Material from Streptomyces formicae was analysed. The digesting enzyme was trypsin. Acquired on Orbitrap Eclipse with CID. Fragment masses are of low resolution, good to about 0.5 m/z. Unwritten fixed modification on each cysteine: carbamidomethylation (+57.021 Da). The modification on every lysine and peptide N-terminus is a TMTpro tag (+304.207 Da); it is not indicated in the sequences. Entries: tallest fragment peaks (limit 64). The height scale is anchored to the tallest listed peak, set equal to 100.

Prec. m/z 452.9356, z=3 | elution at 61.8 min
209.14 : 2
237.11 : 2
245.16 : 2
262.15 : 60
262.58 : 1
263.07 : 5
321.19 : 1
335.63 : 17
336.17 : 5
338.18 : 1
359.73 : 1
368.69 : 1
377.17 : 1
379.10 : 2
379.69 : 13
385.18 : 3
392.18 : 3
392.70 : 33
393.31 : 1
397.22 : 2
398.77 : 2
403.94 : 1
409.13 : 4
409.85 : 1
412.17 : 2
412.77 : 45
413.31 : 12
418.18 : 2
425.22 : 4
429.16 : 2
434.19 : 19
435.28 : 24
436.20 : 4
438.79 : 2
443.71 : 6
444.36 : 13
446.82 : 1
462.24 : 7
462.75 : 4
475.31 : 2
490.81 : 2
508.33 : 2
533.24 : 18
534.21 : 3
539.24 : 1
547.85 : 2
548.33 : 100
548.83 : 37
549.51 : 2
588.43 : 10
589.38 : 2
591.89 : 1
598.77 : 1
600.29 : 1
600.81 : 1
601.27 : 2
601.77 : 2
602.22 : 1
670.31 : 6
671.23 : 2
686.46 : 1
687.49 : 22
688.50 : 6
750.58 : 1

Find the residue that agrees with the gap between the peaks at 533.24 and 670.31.
Subtraction gives 137.07, which matches the residue mass of histidine (H) (137.06).

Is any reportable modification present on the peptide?
No reportable modification.

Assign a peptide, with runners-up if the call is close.
LGLVHVGDSR (prob. 0.99)

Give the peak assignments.
262.15 = y2 +SR, 434.19 = y4 +GD, 533.24 = y5 +V, 670.31 = y6 +H, 335.63 = y6²⁺, 385.18 = y7²⁺ +V, 588.43 = b3 +LGL, 687.49 = b4 +V, 412.77 = b5²⁺ +H, 548.33 = b8²⁺ +VGD, 534.21 = y5 iso1, 589.38 = b3 iso1, 671.23 = y6 iso1, 688.50 = b4 iso1

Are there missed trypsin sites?
None present.

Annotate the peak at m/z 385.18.
The ion observed at m/z 385.18 is y7²⁺. It represents the last 7 residues (VHVGDSR), charge 2+.

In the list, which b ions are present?
b3, b4, b5 and b8.

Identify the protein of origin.
Serine/threonine protein phosphatase PstP (KY5_4101c, A0A291QBN8), residues 120 to 129 (not unique: other genes encoding it, 1).